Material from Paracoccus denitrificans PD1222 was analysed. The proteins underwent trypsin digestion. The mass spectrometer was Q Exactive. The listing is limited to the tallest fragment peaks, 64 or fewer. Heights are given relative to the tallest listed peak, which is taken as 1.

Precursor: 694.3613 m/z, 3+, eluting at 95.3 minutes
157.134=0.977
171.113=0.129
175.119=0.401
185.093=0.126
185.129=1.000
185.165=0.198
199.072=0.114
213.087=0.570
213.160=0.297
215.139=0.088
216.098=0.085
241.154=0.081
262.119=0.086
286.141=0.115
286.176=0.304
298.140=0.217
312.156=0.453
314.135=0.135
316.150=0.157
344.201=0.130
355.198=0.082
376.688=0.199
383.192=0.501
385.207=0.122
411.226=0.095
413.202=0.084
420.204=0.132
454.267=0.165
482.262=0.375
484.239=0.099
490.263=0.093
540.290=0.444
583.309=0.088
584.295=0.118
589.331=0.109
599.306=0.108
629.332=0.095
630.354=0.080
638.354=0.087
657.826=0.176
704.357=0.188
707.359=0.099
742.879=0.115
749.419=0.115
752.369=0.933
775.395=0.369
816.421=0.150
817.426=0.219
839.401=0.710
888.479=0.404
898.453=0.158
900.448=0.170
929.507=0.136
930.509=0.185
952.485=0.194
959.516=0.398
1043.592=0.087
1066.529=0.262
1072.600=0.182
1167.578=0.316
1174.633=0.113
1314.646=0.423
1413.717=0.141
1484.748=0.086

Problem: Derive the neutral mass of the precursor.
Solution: Computed: 2080.062 Da. Method: (m/z − 1.00728) × 3.

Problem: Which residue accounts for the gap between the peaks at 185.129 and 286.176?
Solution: Gap of 101.047 observed, consistent with residue mass 101.048 for threonine (T).

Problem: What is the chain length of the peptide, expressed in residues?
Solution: A total of 19 residues.

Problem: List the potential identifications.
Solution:
#1 ALTPDVAVFTNLSPDHLDR, 0.99

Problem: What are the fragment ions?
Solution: 175.119 [y1] | 540.290 [y4] | 752.369 [y6] | 376.688 [y6 2+] | 839.401 [y7] | 420.204 [y7 2+] | 952.485 [y8] | 1066.529 [y9] | 1167.578 [y10] | 584.295 [y10 2+] | 1314.646 [y11] | 657.826 [y11 2+] | 1413.717 [y12] | 707.359 [y12 2+] | 1484.748 [y13] | 742.879 [y13 2+] | 898.453 [y16 2+] | 599.306 [y16 3+] | 185.129 [b2] | 286.176 [b3] | 749.419 [b8-H2O] | 157.134 [a2] | 171.113 [internal VA] | 185.093 [internal SP] | 213.087 [internal PD] | 215.139 [internal LT] | 216.098 [internal TN] | 286.141 [internal DVA] | 312.156 [internal PDV] | 314.135 [internal TPD] | 383.192 [internal PDVA] | 385.207 [internal DVAV] | 413.202 [internal TPDV] | 482.262 [internal PDVAV] | 629.332 [internal PDVAVF]
Another precursor seems to contribute: ESVLALADVVTDR (2+, m/z 694.38): 316.150 [b3] | 490.263 [y4] | 589.331 [y5] | 704.357 [y6] | 775.395 [y7] | 888.479 [y8] | 959.516 [y9] | 1072.600 [y10]